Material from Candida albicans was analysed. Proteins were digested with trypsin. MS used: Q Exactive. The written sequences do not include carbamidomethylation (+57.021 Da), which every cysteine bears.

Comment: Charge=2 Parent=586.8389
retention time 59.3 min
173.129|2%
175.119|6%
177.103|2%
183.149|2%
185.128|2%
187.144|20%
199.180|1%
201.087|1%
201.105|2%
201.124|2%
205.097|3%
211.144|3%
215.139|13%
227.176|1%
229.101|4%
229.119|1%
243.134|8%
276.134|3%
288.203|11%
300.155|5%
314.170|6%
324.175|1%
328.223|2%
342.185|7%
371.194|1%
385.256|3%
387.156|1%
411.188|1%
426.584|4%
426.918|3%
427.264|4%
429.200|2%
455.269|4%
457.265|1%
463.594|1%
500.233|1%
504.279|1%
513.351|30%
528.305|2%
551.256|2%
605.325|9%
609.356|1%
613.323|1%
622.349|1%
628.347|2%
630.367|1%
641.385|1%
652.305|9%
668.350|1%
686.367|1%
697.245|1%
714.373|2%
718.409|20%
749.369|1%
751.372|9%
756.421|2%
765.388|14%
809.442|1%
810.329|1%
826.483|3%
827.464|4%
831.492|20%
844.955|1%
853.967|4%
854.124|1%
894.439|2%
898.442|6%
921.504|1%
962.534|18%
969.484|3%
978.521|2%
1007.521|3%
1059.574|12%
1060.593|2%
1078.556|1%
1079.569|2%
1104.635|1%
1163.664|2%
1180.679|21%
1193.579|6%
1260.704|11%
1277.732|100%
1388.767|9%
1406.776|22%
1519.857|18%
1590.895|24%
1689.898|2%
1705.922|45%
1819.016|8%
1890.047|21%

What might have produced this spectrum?
LPMIITTDLR [very high, 99%]

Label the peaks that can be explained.
y_1+ at 175.119, y_2+ at 288.203, y_4+ at 504.279, y_5+ at 605.325, y_6+ at 718.409, y_7+ at 831.492, y_8+ at 962.534, b_2+ at 211.144, b_3+ at 342.185, b_4+ at 455.269, b_3-H2O+ at 324.175, a_2+ at 183.149
Likely interfering peptide: TLLEAIDAIEPPTRPTDKPLR (4+), giving b_2+ at 215.139, b_3+ at 328.223, y_3+ at 385.256, b_4+ at 457.265, y_4+ at 513.351, b_5+ at 528.305, b_6+ at 641.385, y_7+ at 826.483, y_10+ at 1180.679, y_11+ at 1277.732, y_12+ at 1406.776, y_13+ at 1519.857, y_14+ at 1590.895, y_15+ at 1705.922, y_16+ at 1819.016, y_17+ at 1890.047